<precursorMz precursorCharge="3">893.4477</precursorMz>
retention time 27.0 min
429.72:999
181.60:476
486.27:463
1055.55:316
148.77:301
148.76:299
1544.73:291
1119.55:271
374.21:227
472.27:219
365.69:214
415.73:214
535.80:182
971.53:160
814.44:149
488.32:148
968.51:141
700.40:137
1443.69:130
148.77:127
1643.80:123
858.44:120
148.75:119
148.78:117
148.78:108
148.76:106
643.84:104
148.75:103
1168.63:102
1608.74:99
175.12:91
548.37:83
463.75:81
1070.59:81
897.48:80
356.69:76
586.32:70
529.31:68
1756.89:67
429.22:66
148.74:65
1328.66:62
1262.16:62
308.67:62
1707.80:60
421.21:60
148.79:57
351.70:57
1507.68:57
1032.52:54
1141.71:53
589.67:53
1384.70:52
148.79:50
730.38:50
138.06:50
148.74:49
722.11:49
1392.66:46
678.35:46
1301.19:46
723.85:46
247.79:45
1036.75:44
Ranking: {"(tmtpro)-SHSNQLVTDC(cam)ISAM(ox)NPDTVLR": "99%"}
Theoretical neutral mass: 2677.3124 Da
Precursor error: +3.3 ppm
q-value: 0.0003
Protein match: 3'(2'),5'-bisphosphate nucleotidase 1 (Bpnt1, Q9Z0S1)
Protein positions: 197-217
Precursor neutral mass: 2677.321 Da
Order not shown by the fragments: S1-H2, A13-M14, P16-D17, T18-L20
Peak assignments:
mz,ion
175.12,y1+
308.67,b3++
356.69,b4-H2O++
365.69,b4++
421.21,b5-NH3++
429.72,b5++
486.27,b6++
488.32,y4+
529.31,b2+
535.80,b7++
586.32,b8++
643.84,b9++
700.40,y6+
723.85,b10++
730.38,b4+
814.44,y7+
858.44,b5+
897.48,y8-CH4SO+
968.51,y9-CH4SO+
971.53,b6+
1032.52,y9+
1055.55,y10-CH4SO+
1070.59,b7+
1119.55,y10+
1168.63,y11-CH4SO+
1328.66,y12-CH4SO+
1392.66,y12+
1443.69,y13-CH4SO+
1507.68,y13+
1544.73,y14-CH4SO+
1608.74,y14+
1643.80,y15-CH4SO+
1707.80,y15+
1756.89,y16-CH4SO+

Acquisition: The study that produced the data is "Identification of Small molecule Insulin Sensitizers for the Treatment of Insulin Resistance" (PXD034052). The sample material stems from Mus musculus. Recorded for this sample: multiplex: pooled TMTpro-16plex channels of mixed experimental conditions. For digestion, trypsin was used. Fragment spectra were generated by HCD and measured on Orbitrap Eclipse.